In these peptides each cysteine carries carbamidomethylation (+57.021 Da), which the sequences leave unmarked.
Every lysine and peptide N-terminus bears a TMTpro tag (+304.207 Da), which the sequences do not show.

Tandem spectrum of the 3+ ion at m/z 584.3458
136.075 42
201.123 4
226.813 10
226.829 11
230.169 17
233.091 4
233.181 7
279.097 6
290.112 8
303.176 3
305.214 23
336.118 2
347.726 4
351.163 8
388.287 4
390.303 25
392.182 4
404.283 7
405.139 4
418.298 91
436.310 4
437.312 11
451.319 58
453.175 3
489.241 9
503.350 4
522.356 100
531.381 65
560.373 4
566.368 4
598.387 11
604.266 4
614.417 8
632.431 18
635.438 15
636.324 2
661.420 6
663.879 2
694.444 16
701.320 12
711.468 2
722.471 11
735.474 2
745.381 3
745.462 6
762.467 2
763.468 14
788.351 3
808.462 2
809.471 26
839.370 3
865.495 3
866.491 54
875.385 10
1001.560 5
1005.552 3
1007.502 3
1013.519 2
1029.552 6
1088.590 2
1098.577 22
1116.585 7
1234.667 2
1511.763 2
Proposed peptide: IIYDGYSIAK
Certainty: 99%
Not ruled out: none
Modifications: only the fixed ones | Molecular formula: C70[13C]14H133N13[15N]4O22 | Cleavages seen: 9 of 9 | Source protein: Ubiquinone/menaquinone biosynthesis protein (Bd2350, Q6MKN8) | Species: Bdellovibrio bacteriovorus | Neutral mass: 1750.016 Da | Residues whose order the peaks leave open: none
What each peak is: 522.356 y2 | 418.298 b1 | 531.381 b2 | 451.319 y1 | 866.491 b5 | 136.075 Imm-Y | 809.471 b4 | 390.303 a1 | 305.214 intact tag | 1098.577 b7-H2O | 694.444 b3 | 635.438 y3 | 722.471 y4 | 1116.585 b7 | 1029.552 b6 | 279.097 YD internal | 1001.560 a6 | 392.182 IYD internal | 201.123 SI internal | 336.118 YDG internal | 1088.590 a7
Likely interfering peptide: VVGTTQDFFK (3+, m/z 584.01): 503.350 b2 | 560.373 b3 | 598.387 y2 | 661.420 b4 | 762.467 b5 | 1005.552 b7

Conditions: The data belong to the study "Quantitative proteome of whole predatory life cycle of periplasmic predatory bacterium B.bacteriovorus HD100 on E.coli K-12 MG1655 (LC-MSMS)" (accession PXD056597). The sample is from Bdellovibrio bacteriovorus HD100. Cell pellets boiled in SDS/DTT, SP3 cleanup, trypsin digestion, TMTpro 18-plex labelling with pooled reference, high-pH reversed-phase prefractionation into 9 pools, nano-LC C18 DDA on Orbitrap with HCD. The protease here was trypsin. Instrument | Orbitrap Fusion Lumos.